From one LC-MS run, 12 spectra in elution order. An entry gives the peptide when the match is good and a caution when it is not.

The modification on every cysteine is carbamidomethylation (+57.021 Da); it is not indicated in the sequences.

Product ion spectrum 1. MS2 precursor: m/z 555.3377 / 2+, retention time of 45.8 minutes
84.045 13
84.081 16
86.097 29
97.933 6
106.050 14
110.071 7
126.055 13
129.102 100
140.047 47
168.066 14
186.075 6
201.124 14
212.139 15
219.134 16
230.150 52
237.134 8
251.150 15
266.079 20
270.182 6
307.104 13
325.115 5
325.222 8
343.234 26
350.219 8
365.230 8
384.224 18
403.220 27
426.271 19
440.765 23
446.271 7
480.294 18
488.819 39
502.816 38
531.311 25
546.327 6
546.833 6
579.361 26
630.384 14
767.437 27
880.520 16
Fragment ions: y1 at 106.050, y2 at 219.134, y4 at 403.220, y5 at 531.311, y6 at 630.384, y7 at 767.437, y7²⁺ at 384.224, y8 at 880.520, y8²⁺ at 440.765, b2 at 230.150, b3 at 343.234, b4 at 480.294, b5 at 579.361, b8²⁺ at 446.271, b9²⁺ at 502.816, y2-H2O at 201.124, b2-H2O at 212.139, b3-H2O at 325.222, parent-H2O²⁺ at 546.327, internal HV at 237.134, internal LH at 251.150, internal LHV at 350.219, internal HVK at 365.230, internal KPSI at 426.271, imm K-NH3 at 84.081, imm L/I at 86.097, imm H at 110.071, parent-H2O²⁺+i at 546.833
Potential peptides:
1. TKLHVKPSIS (99%)
Mods: none
Mass error: +0.4 ppm
Protein's organism: Nematostella vectensis
Peptide ends: one end was not made by the enzyme
Residues whose order the peaks leave open: T1-K2, P7-S8

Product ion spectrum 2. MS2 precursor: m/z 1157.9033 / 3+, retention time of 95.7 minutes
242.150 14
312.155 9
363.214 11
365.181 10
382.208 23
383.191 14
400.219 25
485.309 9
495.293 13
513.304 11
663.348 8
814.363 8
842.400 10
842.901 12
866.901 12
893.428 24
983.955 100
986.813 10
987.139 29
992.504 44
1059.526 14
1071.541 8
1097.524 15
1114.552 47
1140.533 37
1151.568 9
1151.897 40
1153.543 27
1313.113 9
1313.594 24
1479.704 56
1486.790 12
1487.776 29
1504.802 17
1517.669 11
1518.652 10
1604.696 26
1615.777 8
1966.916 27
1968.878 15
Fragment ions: y8 at 893.428, y10 at 1153.543, y13 at 1517.669, y14 at 1604.696, y15²⁺ at 866.901, y17 at 1966.916, y17²⁺ at 983.955, y23²⁺ at 1313.113, y26²⁺ at 1479.704, b2 at 242.150, b4 at 400.219, b5 at 513.304, b14 at 1504.802, b3-NH3 at 312.155, b4-H2O at 382.208, b4-NH3 at 383.191, b5-H2O at 495.293, b14-H2O at 1486.790, b14-NH3 at 1487.776, a5 at 485.309, parent-H2O³⁺ at 1151.568, parent-NH3³⁺ at 1151.897, internal PHK at 363.214, internal PHVDTI at 663.348
Potential peptides:
1. QLSAIPHVDTITIDPHKSGFCPYPGGAICYR as its M+1 isotope (90%)
Mods: only the fixed ones
Residues whose order the peaks leave open: Q1-L2, S3-A4, P6-V8, D9-D14, P15-H16, G19-C21, P22-Y23, P24-R31

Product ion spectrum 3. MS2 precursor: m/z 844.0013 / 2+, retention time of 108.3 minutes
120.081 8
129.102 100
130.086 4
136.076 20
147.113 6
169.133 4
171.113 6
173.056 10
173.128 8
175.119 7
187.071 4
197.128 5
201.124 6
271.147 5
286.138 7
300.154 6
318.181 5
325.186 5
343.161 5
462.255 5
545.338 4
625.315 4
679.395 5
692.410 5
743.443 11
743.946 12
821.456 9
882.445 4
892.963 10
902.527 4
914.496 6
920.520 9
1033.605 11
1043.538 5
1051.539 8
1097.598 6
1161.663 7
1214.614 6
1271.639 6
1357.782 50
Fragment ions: y1 at 175.119, y5 at 545.338, y6 at 692.410, y7 at 821.456, y8 at 920.520, y9 at 1033.605, y10 at 1161.663, y12 at 1357.782, y12²⁺ at 679.395, y13²⁺ at 743.443, b2 at 201.124, a2 at 173.128, internal PVQ at 325.186, imm F at 120.081, y13²⁺+i at 743.946
Potential peptides:
1. SLKPVQLVEFGSLLR as its M+1 isotope (99%)
Mods: none
Protein's organism: Nematostella vectensis
Residues whose order the peaks leave open: S1-L2, P4-V5, G11-L14

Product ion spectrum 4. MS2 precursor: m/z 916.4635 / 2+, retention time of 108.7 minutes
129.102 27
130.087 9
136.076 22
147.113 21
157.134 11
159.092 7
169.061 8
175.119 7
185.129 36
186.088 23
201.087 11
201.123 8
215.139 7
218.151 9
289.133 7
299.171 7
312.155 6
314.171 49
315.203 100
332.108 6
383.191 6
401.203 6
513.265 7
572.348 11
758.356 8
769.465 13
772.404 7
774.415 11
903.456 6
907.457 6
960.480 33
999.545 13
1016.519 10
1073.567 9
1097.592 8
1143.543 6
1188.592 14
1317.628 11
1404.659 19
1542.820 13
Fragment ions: y1 at 147.113, y2 at 218.151, y3 at 315.203, y8 at 774.415, y9 at 903.456, y10 at 960.480, y11 at 1073.567, y12 at 1188.592, y13 at 1317.628, y14 at 1404.659, b2 at 185.129, b3 at 314.171, b7 at 758.356, y1-H2O at 129.102, y1-NH3 at 130.087, y2-NH3 at 201.123, a2 at 157.134, parent-NH3²⁺ at 907.457, internal AE at 201.087, internal SED at 332.108, internal AELS at 401.203
Potential peptides:
1. LAELSEDLGEAMSGIPAK as its M+1 isotope (99%)
Mods: none
Protein's organism: Nematostella vectensis
Residues whose order the peaks leave open: L1-A2, A11-I15

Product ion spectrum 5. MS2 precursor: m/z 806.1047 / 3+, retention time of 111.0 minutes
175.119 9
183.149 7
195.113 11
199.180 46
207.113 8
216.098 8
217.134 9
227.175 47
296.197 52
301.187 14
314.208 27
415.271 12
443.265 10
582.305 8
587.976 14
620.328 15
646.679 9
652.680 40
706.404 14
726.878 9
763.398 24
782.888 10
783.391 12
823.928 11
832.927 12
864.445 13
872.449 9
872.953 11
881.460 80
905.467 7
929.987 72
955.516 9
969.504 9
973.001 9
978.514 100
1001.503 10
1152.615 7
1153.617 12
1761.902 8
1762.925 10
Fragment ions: y6 at 763.398, y7 at 864.445, y8 at 1001.503, y15²⁺ at 832.927, y16 at 1761.902, y16²⁺ at 881.460, y17²⁺ at 929.987, y18²⁺ at 978.514, b2 at 227.175, b3 at 314.208, y15-H2O²⁺ at 823.928, y16-H2O²⁺ at 872.449, y16-NH3²⁺ at 872.953, y18-H2O²⁺ at 969.504, b3-H2O at 296.197, b4-H2O at 443.265, a2 at 199.180, internal PP at 195.113
Potential peptides:
1. ILSFPPPPSN(-17.03)GLVLHTPENLYK (35%)

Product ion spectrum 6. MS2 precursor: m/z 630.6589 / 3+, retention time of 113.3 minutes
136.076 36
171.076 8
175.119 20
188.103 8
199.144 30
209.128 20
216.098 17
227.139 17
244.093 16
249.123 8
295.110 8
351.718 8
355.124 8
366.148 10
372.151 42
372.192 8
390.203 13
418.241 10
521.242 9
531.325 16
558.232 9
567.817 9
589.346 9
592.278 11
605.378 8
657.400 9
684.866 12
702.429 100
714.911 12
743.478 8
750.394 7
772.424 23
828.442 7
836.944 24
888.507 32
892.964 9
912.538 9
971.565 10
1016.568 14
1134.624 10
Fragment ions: y1 at 175.119, y11²⁺ at 657.400, y12²⁺ at 714.911, y13²⁺ at 772.424, y14²⁺ at 836.944, b2 at 216.098, y14-NH3²⁺ at 828.442, a2 at 188.103
Potential peptides:
1. NTEDDTIRETLLQALR as its M+2 isotope (45%)
2. N(+0.98)TEDDTIRETLLQALR as its M+1 isotope (40%)
The extra dalton could be deamidation or an isotope peak.

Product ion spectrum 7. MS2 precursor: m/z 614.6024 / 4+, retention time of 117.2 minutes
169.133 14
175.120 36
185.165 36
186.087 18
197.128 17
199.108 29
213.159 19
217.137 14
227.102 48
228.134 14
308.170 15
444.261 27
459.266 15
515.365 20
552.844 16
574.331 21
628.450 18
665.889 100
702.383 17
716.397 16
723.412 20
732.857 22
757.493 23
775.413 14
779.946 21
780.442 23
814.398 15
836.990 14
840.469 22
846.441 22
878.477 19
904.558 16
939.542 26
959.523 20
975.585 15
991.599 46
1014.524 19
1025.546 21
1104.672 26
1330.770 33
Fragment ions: y1 at 175.120, y4 at 515.365, y5 at 628.450, y6 at 757.493, y7 at 904.558, y8 at 991.599, y9 at 1104.672, y9²⁺ at 552.844, y11 at 1330.770, y11²⁺ at 665.889, y11³⁺ at 444.261, y19³⁺ at 723.412, b2 at 186.087, b9 at 878.477, b10 at 1025.546, y13-H2O²⁺ at 779.946, y13-NH3²⁺ at 780.442, y14-NH3²⁺ at 836.990, internal VP-CO at 169.133, internal LV-CO at 185.165, internal VP at 197.128, internal PE-CO at 199.108, internal LV at 213.159, internal PE at 227.102
Potential peptides:
1. NATGPRPALFVPEISFELLVKR as its M+1 isotope (99%)
Mods: none
Protein's organism: Nematostella vectensis
Residues whose order the peaks leave open: N1-A2, G4-L9, P12-E13, L19-K21

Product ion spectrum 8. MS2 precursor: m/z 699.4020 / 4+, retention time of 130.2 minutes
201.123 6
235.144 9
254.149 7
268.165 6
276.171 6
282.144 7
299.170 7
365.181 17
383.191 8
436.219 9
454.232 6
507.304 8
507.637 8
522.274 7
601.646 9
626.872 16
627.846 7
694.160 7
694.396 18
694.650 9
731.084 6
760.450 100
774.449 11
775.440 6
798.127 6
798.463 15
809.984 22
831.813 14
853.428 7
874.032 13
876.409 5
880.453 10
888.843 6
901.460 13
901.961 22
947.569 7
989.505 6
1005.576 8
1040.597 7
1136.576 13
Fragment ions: y11²⁺ at 626.872, y14²⁺ at 760.450, y14³⁺ at 507.304, y15²⁺ at 809.984, y16²⁺ at 874.032, y17²⁺ at 947.569, y19²⁺ at 1040.597, y21³⁺ at 774.449, y22³⁺ at 798.127, y23³⁺ at 831.813, b3 at 299.170, b3-NH3 at 282.144, b4-NH3 at 383.191, b5-NH3 at 454.232, b9-H2O at 880.453, b12-H2O²⁺ at 627.846, parent-NH3⁴⁺ at 694.396, internal VPG at 254.149, internal PGL at 268.165, internal FK at 276.171, y14³⁺+i at 507.637, parent-NH3⁴⁺+i at 694.650, y22³⁺+i at 798.463
Potential peptides:
1. QGITALQADFKVPGLPVAIVEEAIRR as its M+3 isotope (90%)
Mods: none
Protein's organism: Nematostella vectensis
Residues whose order the peaks leave open: Q1-I3, L6-Q7, A8-D9, P13-L15, P16-R26

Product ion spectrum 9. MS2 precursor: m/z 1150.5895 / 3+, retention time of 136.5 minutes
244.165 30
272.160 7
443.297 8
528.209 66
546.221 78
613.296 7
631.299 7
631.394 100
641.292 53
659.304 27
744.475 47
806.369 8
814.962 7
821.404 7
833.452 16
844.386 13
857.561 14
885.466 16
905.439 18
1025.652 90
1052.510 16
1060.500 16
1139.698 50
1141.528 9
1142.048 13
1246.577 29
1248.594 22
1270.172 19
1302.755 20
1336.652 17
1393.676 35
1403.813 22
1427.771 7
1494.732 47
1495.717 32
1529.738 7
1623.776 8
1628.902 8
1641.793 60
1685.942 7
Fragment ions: y5 at 631.394, y6 at 744.475, y7 at 857.561, y9 at 1025.652, y10 at 1139.698, y11 at 1302.755, y12 at 1403.813, y14 at 1628.902, y14²⁺ at 814.962, y15 at 1685.942, b3 at 272.160, b10 at 1060.500, b11 at 1246.577, b14 at 1529.738, a3 at 244.165
Potential peptides:
1. AVTMKPESTDWPSVFSGPQTYNPAIIPVFLR as its M+1 isotope (90%)
Mods: none
Protein's organism: Nematostella vectensis
Residues whose order the peaks leave open: A1-T3, M4-D10, P12-V14, F15-S16, P18-Q19, P23-A24, P27-R31

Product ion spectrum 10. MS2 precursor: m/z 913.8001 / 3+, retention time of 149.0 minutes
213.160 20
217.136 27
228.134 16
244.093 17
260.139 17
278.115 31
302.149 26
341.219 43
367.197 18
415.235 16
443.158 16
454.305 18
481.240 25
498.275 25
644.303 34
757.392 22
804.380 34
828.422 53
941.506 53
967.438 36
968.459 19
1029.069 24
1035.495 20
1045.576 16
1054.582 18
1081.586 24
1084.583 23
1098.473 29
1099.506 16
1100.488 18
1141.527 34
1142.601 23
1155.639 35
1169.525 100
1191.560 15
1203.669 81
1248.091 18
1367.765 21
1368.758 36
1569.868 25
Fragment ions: y3 at 367.197, y4 at 481.240, y5 at 644.303, y6 at 757.392, y7 at 828.422, y8 at 941.506, y9 at 1054.582, y10 at 1155.639, y14 at 1569.868, b7 at 804.380, b8 at 967.438, b9 at 1098.473, b10 at 1169.525, a10 at 1141.527, internal NL at 228.134, internal YN at 278.115, internal PGF at 302.149, internal PGFI at 415.235
Potential peptides:
1. RMGTNLMYMAPGFITLIAIYNYGK as its M+1 isotope (99%)
Mods: none
Protein's organism: Nematostella vectensis
Residues whose order the peaks leave open: R1-M7, P11-I14, Y22-K24

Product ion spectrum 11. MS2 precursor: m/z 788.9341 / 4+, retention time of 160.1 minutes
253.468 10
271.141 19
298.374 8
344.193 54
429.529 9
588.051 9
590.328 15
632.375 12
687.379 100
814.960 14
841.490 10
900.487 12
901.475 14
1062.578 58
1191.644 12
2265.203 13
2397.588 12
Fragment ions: y6 at 590.328, y7 at 687.379, y7²⁺ at 344.193, y10 at 900.487
Potential peptides:
1. VSDPITAIQELEEVLKFPLQGGVPGTSAVR as its M+2 isotope (60%)

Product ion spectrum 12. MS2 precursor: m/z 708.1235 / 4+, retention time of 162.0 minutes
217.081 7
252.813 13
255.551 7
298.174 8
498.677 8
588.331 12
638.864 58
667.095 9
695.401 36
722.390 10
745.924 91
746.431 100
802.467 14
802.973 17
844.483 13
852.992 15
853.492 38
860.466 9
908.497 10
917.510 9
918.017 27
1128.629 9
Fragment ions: y10²⁺ at 588.331, y11²⁺ at 638.864, y12²⁺ at 695.401, y13²⁺ at 745.924, y14²⁺ at 802.467, y15²⁺ at 852.992, y16²⁺ at 917.510, y7-NH3 at 860.466, y15-NH3²⁺ at 844.483, y16-H2O²⁺ at 908.497, internal DT at 217.081, y13²⁺+i at 746.431, y14²⁺+i at 802.973, y15²⁺+i at 853.492, y16²⁺+i at 918.017
Potential peptides:
1. LDTLCDLYETLTITQAVIFANTRR as its M+2 isotope (90%)
Mods: only the fixed ones
Residues whose order the peaks leave open: L1-Y8, Q15-R24

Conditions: Origin (species): Nematostella vectensis. The sample was digested using trypsin. Instrument: Q Exactive; fragmentation: HCD.